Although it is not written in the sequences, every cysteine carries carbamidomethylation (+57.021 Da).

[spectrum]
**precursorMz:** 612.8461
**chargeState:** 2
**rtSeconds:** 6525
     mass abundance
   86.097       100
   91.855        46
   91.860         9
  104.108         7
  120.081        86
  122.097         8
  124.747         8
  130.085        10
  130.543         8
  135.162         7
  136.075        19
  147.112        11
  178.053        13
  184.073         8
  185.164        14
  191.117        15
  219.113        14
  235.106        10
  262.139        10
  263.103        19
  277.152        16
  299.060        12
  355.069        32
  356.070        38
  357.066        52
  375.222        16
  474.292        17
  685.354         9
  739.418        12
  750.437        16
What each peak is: 86.097 [imm L/I], 120.081 [imm F], 130.085 [y1-NH3], 136.075 [imm Y], 147.112 [y1], 235.106 [a2], 262.139 [y2], 263.103 [b2], 277.152 [YL internal], 375.222 [y3], 474.292 [y4], 750.437 [y6]
Putative peptide: FDLVYLVLDK (confidence 99%)
Mods: none; Formula: C60H93N11O16; Calculated mass: 1223.6802 Da; Error: -2.1 ppm; Share of listed intensity explained: 51%; Bond coverage: 6 of 9; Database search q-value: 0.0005; Source protein: DNA replication licensing factor MCM4 (MCM4, P30665); Location: 702-711; Measured neutral mass: 1223.678 Da; Order not shown by the fragments: F1-D2, L3-V4, Y5-L6

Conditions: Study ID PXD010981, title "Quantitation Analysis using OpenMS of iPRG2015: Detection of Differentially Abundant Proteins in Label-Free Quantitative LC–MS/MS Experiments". Source organism: Saccharomyces cerevisiae. Recorded for this sample: strain: S288c (ATCC 204508); material: tryptic digest of whole cells with spiked-in protein digests; spike-in mixture: sample 1. Proteins were subjected to digestion with trypsin. For these measurements the instrument was Q Exactive and fragmentation was done by HCD.